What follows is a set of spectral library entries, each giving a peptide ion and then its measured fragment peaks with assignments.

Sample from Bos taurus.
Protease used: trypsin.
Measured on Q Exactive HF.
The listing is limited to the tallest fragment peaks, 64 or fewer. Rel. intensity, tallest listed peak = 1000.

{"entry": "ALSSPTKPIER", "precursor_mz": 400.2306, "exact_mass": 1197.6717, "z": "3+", "ms2": [[84.04,104,"imm. E-18"],[84.08,666,"imm. K-17"],[86.10,1000,"imm. L/I"],[102.06,50,"imm. E"],[110.07,207],[120.08,109],[129.07,61],[129.10,825],[130.09,372],[147.08,125,"internal SS-28"],[147.11,496],[157.10,42],[157.13,960,"a2"],[171.11,56,"internal PT-28"],[175.07,98,"internal SS"],[175.12,169,"y1"],[183.15,52],[185.13,260,"b2"],[199.11,116,"internal PT"],[222.12,466],[226.12,123],[230.15,78,"internal TK"],[244.16,49,"a3"],[250.12,216],[257.65,50,"y4^2+"],[262.14,63],[275.17,51],[303.58,43],[305.16,93],[319.16,173],[321.70,43,"y5^2+"],[322.19,45],[323.17,44],[327.20,151,"internal PTK"],[342.21,146],[342.72,53],[351.17,206],[357.25,51],[372.23,51,"y6^2+"],[381.67,48],[390.68,554],[403.14,61],[420.75,844,"y7^2+"],[448.20,70],[455.26,67,"y8-18^2+"],[462.20,66],[464.27,217,"y8^2+"],[480.20,81],[481.26,60],[498.78,74,"y9-18^2+"],[504.72,45],[507.78,348,"y9^2+"],[514.30,683,"y4"],[519.22,101],[549.25,261],[564.32,77,"y10^2+"],[581.23,43],[634.24,190],[642.39,147,"y5"],[652.25,202],[670.26,70],[743.43,130,"y6"],[840.49,214,"y7"],[958.51,49]]}
Confidence in the match: 0.99

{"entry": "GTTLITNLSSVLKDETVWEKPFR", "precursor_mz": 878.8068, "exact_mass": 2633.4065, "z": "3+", "ms2": [[187.14,86,"internal TL-28"],[197.13,107,"internal TL-18"],[199.18,51],[201.12,66,"internal LS"],[215.14,148,"internal TL"],[217.12,59],[224.10,162],[228.13,60,"internal NL"],[242.11,446,"b3-18"],[244.16,61],[251.10,82],[256.13,79,"internal SSV-18"],[260.12,141,"b3"],[274.14,64,"internal SSV"],[303.57,86],[327.20,103],[337.19,60],[345.21,119,"a4"],[355.20,267,"b4-18"],[359.17,56],[373.21,226,"b4"],[417.16,90],[419.24,181,"y3"],[431.73,51,"y6^2+"],[432.24,54],[450.27,71],[458.29,59],[468.28,69,"b5-18"],[547.34,201,"y4"],[557.26,52],[567.44,53],[575.28,272],[584.31,54],[662.34,52],[676.37,98,"y5"],[717.87,72,"y11^2+"],[774.42,66,"y12^2+"],[776.45,58],[823.94,73,"y13^2+"],[826.12,57,"y21^3+"],[862.46,241,"y6"],[867.45,101,"y14^2+"],[869.44,52],[910.99,268,"y15^2+"],[937.85,57],[961.52,77,"y7"],[967.52,135,"y16^2+"],[1024.54,260,"y17^2+"],[1075.07,1000,"y18^2+"],[1078.54,118],[1079.55,143],[1123.09,62,"y19-17^2+"],[1131.62,589,"y19^2+"],[1168.56,71],[1181.63,56],[1188.14,121,"y20^2+"],[1191.61,76,"y9"],[1192.62,79,"y9 M+1"],[1208.60,65],[1226.62,143],[1239.16,70],[1306.64,236,"y10"],[1434.73,144,"y11"],[1547.80,132,"y12"]]}
Confidence in the match: 0.99

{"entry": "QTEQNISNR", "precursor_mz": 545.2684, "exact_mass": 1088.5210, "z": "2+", "ms2": [[75.83,71],[83.82,76],[84.04,249,"imm. E-18"],[84.08,584],[86.10,675,"imm. L/I"],[90.69,80],[101.07,212,"a1"],[101.11,88],[102.06,244,"imm. E"],[128.08,103],[129.10,672],[131.12,183],[138.06,148],[147.11,240],[175.12,351,"y1"],[185.09,144],[202.05,80],[212.10,162,"b2-18"],[212.24,71],[212.97,369],[213.09,157,"b2-17"],[215.14,120],[230.11,80,"b2"],[240.10,134,"internal EQ-18"],[242.15,128],[258.11,95,"internal EQ"],[264.57,87],[286.14,74],[297.25,75],[303.18,243],[342.13,94,"b3-17"],[357.19,109,"y6-18^2+"],[376.20,515,"y3"],[441.19,84],[489.28,136,"y4"],[499.26,84],[519.24,83],[527.26,317],[528.25,110],[535.77,109],[536.26,1000,"prec-18^2+"],[584.22,83],[603.32,386,"y5"],[731.38,191,"y6"],[732.37,82],[847.45,113],[849.38,207],[860.41,148,"y7"]]}
Confidence in the match: 0.99